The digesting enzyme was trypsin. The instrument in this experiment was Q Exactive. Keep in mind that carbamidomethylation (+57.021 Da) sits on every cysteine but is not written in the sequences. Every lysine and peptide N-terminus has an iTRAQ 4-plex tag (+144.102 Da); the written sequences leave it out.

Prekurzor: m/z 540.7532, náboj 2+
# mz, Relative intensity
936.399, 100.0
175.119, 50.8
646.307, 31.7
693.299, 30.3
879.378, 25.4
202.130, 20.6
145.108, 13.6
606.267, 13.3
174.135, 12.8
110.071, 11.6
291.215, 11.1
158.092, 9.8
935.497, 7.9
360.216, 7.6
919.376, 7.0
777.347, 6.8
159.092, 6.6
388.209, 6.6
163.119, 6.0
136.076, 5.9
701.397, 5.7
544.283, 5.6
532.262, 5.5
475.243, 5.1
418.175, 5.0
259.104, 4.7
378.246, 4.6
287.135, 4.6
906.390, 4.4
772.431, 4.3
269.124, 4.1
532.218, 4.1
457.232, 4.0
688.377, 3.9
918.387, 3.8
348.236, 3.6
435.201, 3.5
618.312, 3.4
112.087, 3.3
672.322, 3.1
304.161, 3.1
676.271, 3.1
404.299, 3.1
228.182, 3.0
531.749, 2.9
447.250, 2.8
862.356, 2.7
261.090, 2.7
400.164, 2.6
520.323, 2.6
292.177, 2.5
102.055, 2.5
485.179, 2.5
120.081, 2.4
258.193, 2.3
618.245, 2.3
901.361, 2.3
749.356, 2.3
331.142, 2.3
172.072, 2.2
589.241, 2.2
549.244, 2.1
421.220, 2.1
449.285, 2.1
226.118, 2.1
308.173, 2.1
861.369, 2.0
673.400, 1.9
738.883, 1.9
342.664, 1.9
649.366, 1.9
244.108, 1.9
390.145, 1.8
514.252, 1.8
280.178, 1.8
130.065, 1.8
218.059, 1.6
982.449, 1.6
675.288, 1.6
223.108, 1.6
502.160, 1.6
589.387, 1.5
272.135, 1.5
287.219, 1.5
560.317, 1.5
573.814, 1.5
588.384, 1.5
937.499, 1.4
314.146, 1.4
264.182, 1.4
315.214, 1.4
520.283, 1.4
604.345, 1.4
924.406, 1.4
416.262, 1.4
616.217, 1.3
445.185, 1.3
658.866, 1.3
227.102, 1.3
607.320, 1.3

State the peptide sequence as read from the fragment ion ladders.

In neutral form, the 2+ precursor at m/z 540.7532 has a mass of 1079.492 Da.

y ladder (C-terminus first), start = water + proton (19.018):
y1 175.119: +156.101 = R
y2 304.161: +129.042 = E
y3 435.201: +131.040 = M
y4 549.244: +114.043 = N
y5 606.267: +57.023 = G
y6 693.299: +87.032 = S
y7 879.378: +186.079 = W
Final y -> MH+: 201.12 = G with the terminal +144.10

b ions: N-terminus first, starting mass one proton (1.007):
b1 202.130: +201.123 = G with the terminal +144.10
b2 388.209: +186.079 = W
b3 475.243: +87.034 = S
b4 532.262: +57.019 = G
b5 646.307: +114.045 = N
b6 777.347: +131.040 = M
b7 906.390: +129.043 = E
Going from the last b ion to the whole peptide (MH+ minus water): 156.10 = R

The matched sequence, GWSGNMER, has a theoretical mass of 1079.494 Da.

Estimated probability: 0.99
Fragment ions: y1 +R at 175.119, y2 +E at 304.161, y3 +M at 435.201, y4 +N at 549.244, y5 +G at 606.267, y6 +S at 693.299, y7 +W at 879.378, b1 +G at 202.130, b2 +W at 388.209, b3 +S at 475.243, b4 +G at 532.262, b5 +N at 646.307, b6 +M at 777.347, b7 +E at 906.390, y1-17 at 158.092, y2-17 at 287.135, y3-17 at 418.175, y4-17 at 532.218, y5-17 at 589.241, y6-18 at 675.288, y6-17 at 676.271, y7-18 at 861.369, y7-17 at 862.356, b3-18 at 457.232, b4-18 at 514.252, a1 at 174.135, a2 at 360.216, a3 at 447.250, a5 at 618.312, a6 at 749.356, precursor-18^2 at 531.749, GN internal at 172.072, SGN internal at 259.104, ME internal at 261.090, WSG internal at 331.142, SGNM internal at 390.145, WSGN internal at 445.185, Imm-E at 102.055, Imm-R-17 at 112.087, Imm-W at 159.092, whole tag at 145.108